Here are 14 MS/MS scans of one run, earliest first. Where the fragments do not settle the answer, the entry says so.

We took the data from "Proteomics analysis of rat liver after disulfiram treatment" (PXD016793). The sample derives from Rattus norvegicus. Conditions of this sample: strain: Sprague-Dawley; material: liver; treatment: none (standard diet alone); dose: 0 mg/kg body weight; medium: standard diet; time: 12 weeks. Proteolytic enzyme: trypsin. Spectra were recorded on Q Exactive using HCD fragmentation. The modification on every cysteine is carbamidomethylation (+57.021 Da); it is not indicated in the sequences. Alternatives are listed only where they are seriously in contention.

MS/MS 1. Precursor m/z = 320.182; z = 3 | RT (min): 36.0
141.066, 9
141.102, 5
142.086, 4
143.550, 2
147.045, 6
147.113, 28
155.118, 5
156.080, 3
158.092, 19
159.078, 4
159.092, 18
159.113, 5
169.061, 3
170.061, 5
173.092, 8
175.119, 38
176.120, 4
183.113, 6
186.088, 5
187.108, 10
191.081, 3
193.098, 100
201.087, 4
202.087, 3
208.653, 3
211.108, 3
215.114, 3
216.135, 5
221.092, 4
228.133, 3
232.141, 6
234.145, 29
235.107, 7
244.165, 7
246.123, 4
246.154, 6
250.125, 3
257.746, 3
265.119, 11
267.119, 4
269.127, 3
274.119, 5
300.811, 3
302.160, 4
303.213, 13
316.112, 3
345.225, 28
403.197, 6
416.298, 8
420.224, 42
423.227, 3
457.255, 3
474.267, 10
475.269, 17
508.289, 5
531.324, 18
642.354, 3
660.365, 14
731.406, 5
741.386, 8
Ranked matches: {"LNAEDIKR": "confident"}
Intensity explained: 23%
Backbone bonds with an ion: 7 of 7
Species: Rattus norvegicus
Fragment matches: 175.12: y1; 158.09: y1-17; 531.32: y4; 660.37: y5; 303.21: y2; 416.30: y3; 731.41: y6; 176.12: y1 iso1; 423.23: y7(2+); 316.11: int(AED); 228.13: b2; 211.11: b2-17; 642.35: y5-18; 208.65: y3(2+)

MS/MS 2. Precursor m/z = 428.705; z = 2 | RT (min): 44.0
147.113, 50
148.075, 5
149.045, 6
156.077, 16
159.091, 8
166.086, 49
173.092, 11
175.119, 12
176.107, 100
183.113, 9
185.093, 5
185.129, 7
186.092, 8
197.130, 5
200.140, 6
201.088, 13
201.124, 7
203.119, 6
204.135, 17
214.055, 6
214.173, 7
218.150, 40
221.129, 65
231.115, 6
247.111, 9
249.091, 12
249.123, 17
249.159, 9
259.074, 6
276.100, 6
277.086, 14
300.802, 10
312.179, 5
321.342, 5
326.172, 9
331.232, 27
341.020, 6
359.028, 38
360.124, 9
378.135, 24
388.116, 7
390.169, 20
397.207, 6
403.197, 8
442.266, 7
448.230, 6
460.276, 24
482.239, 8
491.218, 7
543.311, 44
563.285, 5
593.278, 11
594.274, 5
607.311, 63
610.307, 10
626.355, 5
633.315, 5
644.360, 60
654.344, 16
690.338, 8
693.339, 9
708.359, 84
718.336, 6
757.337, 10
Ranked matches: {"VM[Oxidation]QFMGK": "probable"}
Intensity explained: 12%
Backbone bonds with an ion: 5 of 6
Fragment matches: 147.11: y1; 204.14: y2; 593.28: y5-17; 757.34: y6; 610.31: y5; 183.11: b2-64; 693.34: y6-64; 247.11: b2; 482.24: y4
Another precursor seems to contribute: FTM[Oxidation]ELAK/2 at m/z 428.22, with 218.15: y2; 249.12: b2; 331.23: y3; 460.28: y4; 607.31: y5; 708.36: y6

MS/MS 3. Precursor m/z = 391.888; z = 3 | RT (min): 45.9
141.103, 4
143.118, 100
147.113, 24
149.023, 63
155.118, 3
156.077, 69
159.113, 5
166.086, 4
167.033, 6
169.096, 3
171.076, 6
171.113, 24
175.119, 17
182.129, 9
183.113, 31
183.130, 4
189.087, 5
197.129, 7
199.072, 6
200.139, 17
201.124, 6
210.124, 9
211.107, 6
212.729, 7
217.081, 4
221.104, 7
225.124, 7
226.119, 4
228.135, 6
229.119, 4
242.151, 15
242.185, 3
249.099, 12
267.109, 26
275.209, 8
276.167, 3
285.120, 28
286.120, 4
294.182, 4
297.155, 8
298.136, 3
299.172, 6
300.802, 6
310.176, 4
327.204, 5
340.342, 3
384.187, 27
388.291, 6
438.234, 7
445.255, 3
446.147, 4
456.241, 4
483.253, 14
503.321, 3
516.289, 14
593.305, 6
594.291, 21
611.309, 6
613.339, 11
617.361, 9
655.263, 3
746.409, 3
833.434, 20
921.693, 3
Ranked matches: {"IQVSENDLKK": "probable"}
Intensity explained: 12%
Backbone bonds with an ion: 8 of 9
Fragment matches: 147.11: y1; 833.43: y7; 242.15: b2; 617.36: y5; 275.21: y2; 225.12: b2-17; 388.29: y3; 746.41: y6; 503.32: y4

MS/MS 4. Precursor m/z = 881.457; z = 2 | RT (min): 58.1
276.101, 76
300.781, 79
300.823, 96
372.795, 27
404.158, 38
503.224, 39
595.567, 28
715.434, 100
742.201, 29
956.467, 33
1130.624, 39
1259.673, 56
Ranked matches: {"M[Oxidation]QQVESSLQPETLKK": "probable"}
Intensity explained: 55%
Backbone bonds with an ion: 5 of 14
Fragment matches: 715.43: y6; 276.10: b2; 1259.67: y11; 503.22: b4; 1130.62: y10; 404.16: b3

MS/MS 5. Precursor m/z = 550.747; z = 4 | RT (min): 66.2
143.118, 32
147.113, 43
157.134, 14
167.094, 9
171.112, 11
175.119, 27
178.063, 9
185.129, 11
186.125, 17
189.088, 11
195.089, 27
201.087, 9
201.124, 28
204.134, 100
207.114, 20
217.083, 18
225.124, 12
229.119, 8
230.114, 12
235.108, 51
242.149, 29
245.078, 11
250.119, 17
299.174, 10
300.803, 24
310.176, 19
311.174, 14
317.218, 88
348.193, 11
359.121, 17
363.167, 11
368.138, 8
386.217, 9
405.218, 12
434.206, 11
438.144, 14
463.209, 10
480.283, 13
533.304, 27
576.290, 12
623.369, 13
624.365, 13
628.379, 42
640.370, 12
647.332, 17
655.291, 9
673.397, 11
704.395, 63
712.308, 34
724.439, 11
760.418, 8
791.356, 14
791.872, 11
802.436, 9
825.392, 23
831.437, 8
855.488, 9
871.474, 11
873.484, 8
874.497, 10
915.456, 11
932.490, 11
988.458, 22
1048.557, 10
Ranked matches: {"NYGHFPGTNSHYLGGCQYK": "probable"}
Intensity explained: 15%
Backbone bonds with an ion: 7 of 18
Species: Rattus norvegicus
Fragment matches: 147.11: y1; 712.31: y6; 825.39: y7; 988.46: y8; 310.18: y2; 250.12: a2; 791.36: y14(2+); 655.29: y5

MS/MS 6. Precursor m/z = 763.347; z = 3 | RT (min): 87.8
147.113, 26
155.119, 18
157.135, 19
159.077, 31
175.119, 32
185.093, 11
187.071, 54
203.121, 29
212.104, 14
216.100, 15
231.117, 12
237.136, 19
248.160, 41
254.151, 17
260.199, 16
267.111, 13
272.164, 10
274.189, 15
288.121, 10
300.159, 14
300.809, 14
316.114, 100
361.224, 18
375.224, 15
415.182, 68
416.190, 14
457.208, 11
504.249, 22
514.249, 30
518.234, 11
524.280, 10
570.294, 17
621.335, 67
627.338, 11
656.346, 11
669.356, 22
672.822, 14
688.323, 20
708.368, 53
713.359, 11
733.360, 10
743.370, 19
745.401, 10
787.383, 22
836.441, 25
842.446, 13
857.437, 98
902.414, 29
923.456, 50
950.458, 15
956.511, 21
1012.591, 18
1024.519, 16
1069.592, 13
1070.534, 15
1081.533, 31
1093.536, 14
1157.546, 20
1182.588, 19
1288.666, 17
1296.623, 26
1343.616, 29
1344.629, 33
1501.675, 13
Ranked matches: {"DAEVVLCGGTESM[Oxidation]SQSPYSVR": "confident"}
Intensity explained: 41%
Backbone bonds with an ion: 15 of 20
Species: Rattus norvegicus
Fragment matches: 316.11: b3; 415.18: b4; 621.34: y5; 187.07: b2; 708.37: y6; 923.46: y8; 175.12: y1; 159.08: a2; 514.25: b5; 836.44: y7; 1157.55: y10; 361.22: y3; 274.19: y2; 216.10: int(GGT); 1501.68: y14; 627.34: b6; 288.12: a3; 524.28: y4

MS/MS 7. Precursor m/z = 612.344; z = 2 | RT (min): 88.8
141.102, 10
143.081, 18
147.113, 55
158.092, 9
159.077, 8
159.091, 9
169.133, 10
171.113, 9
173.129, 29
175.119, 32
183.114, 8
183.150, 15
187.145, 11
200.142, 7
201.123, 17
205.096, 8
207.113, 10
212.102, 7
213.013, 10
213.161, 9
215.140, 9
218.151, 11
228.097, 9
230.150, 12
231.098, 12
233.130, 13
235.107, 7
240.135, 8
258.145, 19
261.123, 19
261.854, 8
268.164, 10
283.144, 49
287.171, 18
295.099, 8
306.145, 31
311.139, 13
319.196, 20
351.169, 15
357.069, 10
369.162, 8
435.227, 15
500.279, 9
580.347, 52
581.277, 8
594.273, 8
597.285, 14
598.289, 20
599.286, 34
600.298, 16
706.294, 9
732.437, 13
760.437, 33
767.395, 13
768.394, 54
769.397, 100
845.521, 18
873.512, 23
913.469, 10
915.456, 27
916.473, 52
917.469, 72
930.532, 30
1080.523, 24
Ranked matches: {"RTELLFLGM[Oxidation]K": "probable"}
Intensity explained: 18%
Backbone bonds with an ion: 5 of 9
Species: Rattus norvegicus
Fragment matches: 147.11: y1; 760.44: b6; 930.53: b8; 873.51: b7; 845.52: a7; 287.17: y3-64; 351.17: y3; 732.44: a6; 230.15: y2-64; 500.28: b4

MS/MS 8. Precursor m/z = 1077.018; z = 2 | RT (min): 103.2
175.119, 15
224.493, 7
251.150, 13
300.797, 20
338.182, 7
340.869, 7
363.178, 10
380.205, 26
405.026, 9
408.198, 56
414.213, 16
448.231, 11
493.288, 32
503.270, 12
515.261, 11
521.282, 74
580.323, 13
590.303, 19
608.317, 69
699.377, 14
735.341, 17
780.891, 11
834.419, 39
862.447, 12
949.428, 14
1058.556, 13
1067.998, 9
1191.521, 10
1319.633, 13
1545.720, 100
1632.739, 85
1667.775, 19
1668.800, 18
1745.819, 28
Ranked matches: {"AAGAHLSPQELEDVGTELCR": "probable"}
Intensity explained: 79%
Backbone bonds with an ion: 8 of 19
Species: Rattus norvegicus
Fragment matches: 1545.72: y13; 1632.74: y14; 521.28: b6; 608.32: b7; 408.20: b5; 834.42: y7; 493.29: a6; 1745.82: y15; 380.21: a5; 590.30: b7-18; 735.34: y6; 175.12: y1; 949.43: y8; 580.32: a7; 251.15: int(HL); 1319.63: b13; 503.27: b6-18; 448.23: y3; 1068.00: precursor-18(2+); 338.18: int(HLS)

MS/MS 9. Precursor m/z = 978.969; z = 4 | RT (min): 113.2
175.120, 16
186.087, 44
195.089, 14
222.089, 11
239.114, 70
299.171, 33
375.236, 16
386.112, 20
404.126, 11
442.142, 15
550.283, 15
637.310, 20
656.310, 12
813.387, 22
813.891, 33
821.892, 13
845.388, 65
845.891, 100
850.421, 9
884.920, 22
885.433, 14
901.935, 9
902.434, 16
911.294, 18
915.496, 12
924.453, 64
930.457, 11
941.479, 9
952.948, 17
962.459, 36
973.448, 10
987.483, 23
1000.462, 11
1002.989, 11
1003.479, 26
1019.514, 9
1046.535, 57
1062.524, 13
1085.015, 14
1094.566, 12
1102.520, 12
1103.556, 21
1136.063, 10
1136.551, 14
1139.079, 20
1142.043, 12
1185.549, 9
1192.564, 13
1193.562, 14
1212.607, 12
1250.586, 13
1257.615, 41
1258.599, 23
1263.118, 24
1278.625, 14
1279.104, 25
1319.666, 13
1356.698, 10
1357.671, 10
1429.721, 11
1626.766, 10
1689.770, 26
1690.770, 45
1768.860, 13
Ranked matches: {"THSDSKPYGPTSVGLDFSLPGM[Oxidation]EHVYGIPEHADSLR": "probable"}
Intensity explained: 37%
Backbone bonds with an ion: 16 of 35
Fragment matches: 239.11: b2; 924.45: y8; 1257.62: y11; 962.46: y17(2+); 813.89: b16-17(2+) iso1; 1279.10: b24(2+); 1258.60: b12; 813.39: b16-17(2+); 175.12: y1; 375.24: y3; 1193.56: y21(2+); 1278.63: y23(2+); 885.43: y15(2+); 1062.52: y19(2+); 1319.67: y24-17(2+); 821.89: b16(2+); 1094.57: y10; 656.31: b6; 930.46: y17-64(2+); 1356.70: y12; 973.45: b9; 1136.06: y20(2+); 1357.67: b13; 1019.51: y9-18

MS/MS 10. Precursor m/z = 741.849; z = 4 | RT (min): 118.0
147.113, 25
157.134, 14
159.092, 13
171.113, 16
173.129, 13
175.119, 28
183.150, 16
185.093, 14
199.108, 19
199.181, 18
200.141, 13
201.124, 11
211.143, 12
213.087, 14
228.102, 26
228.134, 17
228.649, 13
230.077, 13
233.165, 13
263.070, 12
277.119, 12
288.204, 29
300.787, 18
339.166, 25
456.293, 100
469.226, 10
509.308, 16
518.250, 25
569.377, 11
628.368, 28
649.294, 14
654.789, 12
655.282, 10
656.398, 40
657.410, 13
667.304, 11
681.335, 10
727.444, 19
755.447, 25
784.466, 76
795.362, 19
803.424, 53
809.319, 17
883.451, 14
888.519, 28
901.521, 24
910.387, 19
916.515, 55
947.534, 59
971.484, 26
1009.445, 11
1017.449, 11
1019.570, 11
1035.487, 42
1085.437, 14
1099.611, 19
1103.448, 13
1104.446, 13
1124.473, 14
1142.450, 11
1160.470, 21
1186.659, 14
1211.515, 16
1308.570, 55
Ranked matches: {"ETEAHVCFEGLDSDPTGTAYGASIPLAR": "probable"}
Intensity explained: 31%
Backbone bonds with an ion: 9 of 27
Species: Rattus norvegicus
Fragment matches: 456.29: y4; 784.47: y8; 947.53: y9; 175.12: y1; 1160.47: b10; 727.44: y7; 809.32: b7-18; 1085.44: b9-18; 649.29: b6-18; 213.09: b2-18; 228.65: y4(2+); 1104.45: b9 iso1; 1103.45: b9; 569.38: y5; 1142.45: b10-18; 667.30: b6

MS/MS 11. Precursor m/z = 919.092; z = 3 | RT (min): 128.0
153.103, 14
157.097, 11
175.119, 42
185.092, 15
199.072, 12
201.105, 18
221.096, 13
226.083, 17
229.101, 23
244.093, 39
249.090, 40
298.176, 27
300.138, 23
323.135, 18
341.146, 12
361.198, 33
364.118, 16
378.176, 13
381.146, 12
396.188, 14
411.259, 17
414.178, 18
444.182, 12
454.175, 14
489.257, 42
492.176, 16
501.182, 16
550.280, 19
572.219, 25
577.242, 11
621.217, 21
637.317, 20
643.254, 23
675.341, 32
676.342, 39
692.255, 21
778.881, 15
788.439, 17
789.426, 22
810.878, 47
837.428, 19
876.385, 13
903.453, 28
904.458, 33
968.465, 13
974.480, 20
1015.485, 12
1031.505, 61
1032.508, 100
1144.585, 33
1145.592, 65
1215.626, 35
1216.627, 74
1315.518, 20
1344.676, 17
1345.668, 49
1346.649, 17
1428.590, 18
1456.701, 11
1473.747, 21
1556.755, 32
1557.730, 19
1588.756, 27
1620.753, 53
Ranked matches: {"ENPMANYTTLPSSIM[Oxidation]DHSISPFMR": "probable"}
Intensity explained: 28%
Backbone bonds with an ion: 9 of 23
Fragment matches: 1620.75: y14; 810.88: y14(2+); 175.12: y1; 244.09: b2; 1556.76: y14-64; 298.18: int(LPS); 300.14: int(PMA); 974.48: y8; 637.32: y5; 550.28: y4; 837.43: y7; 414.18: int(NPMA); 323.14: b3-18; 226.08: b2-18; 778.88: y14-64(2+); 454.18: b4-18; 968.47: y17(2+); 341.15: b3; 577.24: int(PMANY)

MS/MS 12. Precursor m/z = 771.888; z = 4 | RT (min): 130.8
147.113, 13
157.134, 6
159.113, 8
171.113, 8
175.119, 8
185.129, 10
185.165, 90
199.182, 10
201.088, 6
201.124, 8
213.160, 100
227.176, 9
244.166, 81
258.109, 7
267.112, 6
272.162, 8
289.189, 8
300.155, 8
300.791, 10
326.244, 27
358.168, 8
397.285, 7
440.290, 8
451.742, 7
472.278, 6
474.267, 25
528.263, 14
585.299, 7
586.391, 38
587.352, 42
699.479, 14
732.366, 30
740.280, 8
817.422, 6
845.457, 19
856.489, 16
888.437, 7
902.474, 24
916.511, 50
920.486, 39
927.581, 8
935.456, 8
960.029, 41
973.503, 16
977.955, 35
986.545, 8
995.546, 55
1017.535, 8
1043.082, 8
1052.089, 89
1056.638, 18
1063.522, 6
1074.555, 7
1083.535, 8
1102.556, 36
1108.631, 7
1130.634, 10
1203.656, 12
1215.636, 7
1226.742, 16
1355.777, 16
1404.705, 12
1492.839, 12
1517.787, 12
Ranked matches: {"ERVEAFLGAELCQEAHNPIM[Oxidation]SVLGQAAK": "probable"}
Intensity explained: 31%
Backbone bonds with an ion: 13 of 27
Species: Rattus norvegicus
Fragment matches: 587.35: y6; 920.49: y9; 1102.56: b10; 977.96: b17(2+); 732.37: b6; 474.27: y5; 902.47: b8; 845.46: b7; 856.49: y9-64; 973.50: b9; 147.11: y1; 1130.63: y11; 201.12: y2-17; 1083.54: y20-17(2+); 289.19: y3; 935.46: y17(2+); 272.16: y3-17; 300.16: int(VEA); 585.30: b5; 1215.64: b11; 451.74: b8(2+); 258.11: int(GAE); 1074.56: a10

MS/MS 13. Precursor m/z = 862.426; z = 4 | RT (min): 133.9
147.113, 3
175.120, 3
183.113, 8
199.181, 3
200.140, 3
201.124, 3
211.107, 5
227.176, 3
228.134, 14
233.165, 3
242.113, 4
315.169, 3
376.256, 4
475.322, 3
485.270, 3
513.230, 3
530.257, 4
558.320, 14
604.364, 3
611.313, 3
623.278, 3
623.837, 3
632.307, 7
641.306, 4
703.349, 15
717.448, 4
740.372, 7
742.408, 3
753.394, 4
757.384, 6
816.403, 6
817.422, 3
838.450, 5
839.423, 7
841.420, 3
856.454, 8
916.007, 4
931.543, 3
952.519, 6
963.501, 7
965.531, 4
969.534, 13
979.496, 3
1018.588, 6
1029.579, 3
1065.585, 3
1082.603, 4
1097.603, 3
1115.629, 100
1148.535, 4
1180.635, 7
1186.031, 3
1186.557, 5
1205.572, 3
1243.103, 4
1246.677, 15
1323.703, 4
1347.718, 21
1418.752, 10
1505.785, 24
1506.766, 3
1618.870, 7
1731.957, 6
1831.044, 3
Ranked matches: {"[Gln->pyro-Glu]-QVVSHDLEEETGLHTGWIQNGGLFIASNQQR": "possible"}
Fragment matches: 703.35: y6; 183.11: a2; 632.31: y5; 963.50: y8; 211.11: b2; 1148.54: b21-18(2+); 175.12: y1; 1186.03: b22(2+)

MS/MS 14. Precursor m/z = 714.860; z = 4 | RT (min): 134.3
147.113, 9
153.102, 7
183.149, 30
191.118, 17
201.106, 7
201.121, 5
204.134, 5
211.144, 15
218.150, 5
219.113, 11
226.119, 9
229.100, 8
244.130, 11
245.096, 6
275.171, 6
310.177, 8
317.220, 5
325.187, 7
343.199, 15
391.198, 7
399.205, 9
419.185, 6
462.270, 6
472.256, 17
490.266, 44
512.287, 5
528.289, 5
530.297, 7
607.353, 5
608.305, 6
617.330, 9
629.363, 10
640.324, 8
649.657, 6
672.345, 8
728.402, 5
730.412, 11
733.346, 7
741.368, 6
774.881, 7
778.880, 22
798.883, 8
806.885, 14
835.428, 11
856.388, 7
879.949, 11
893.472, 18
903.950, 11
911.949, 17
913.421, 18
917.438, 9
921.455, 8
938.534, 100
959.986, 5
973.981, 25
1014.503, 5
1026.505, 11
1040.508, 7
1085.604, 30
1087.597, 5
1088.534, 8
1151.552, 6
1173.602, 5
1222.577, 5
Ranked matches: {"VTNVKDGTTHSTSLDLFM[Oxidation]YLNEVAGK": "probable"}
Intensity explained: 15%
Backbone bonds with an ion: 10 of 25
Species: Rattus norvegicus
Fragment matches: 778.88: b15(2+); 893.47: y8; 835.43: b16(2+); 730.41: y7; 617.33: y6; 147.11: y1; 640.32: b6-17; 1040.51: y9; 275.17: y3; 201.12: b2; 204.13: y2